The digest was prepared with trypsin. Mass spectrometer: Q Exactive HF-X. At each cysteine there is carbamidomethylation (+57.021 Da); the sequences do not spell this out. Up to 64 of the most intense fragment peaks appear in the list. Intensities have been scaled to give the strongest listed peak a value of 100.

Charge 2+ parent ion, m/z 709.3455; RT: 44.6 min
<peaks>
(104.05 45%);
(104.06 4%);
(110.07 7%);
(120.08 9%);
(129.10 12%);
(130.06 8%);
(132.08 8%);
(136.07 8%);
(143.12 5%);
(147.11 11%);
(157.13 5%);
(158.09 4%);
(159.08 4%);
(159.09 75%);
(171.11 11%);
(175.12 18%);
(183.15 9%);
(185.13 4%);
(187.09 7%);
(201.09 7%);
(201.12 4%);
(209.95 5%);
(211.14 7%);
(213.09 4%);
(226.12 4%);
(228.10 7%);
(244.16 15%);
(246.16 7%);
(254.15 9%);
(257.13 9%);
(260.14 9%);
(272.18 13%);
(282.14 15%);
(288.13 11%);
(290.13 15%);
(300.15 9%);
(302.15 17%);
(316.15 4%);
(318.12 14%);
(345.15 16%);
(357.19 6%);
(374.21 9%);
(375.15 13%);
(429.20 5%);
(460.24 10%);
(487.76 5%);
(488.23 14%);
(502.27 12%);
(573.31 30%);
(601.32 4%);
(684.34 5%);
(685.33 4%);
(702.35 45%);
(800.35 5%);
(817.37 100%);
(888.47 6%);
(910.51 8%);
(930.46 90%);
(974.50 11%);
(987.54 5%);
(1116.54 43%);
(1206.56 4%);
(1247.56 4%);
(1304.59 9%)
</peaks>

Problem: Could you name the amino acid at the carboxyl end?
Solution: Arginine, written R.

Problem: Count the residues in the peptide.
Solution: Residue count: 12.

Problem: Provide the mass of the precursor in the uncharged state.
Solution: The m/z less the proton mass (1.00728), all multiplied by 2, is 1416.676 Da.

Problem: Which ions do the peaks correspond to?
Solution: M immonium 104.05, a2 143.12, y1-NH3 158.09, W immonium 159.09, b2 171.11, y1 175.12, int. EA 201.09, y2 246.16, int. MW-CO 290.13, b3 302.15, int. MW 318.12, y3-NH3 357.19, y3 374.21, int. GMW 375.15, int. LDEA 429.20, a4 460.24, b4 488.23, y4 502.27, y5 573.31, b5 601.32, y6-H2O 684.34, y6-NH3 685.33, y6 702.35, y7-NH3 800.35, y7 817.37, y8 930.46, y9 1116.54, y11 1304.59

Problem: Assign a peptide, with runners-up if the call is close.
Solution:
* LGMWLDEAQQAR (very high)

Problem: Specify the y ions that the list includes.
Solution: y1, y2, y3, y4, y5, y6, y7, y8, y9 and y11.

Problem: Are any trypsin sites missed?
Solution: None.

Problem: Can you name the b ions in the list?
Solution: b2, b3, b4 and b5.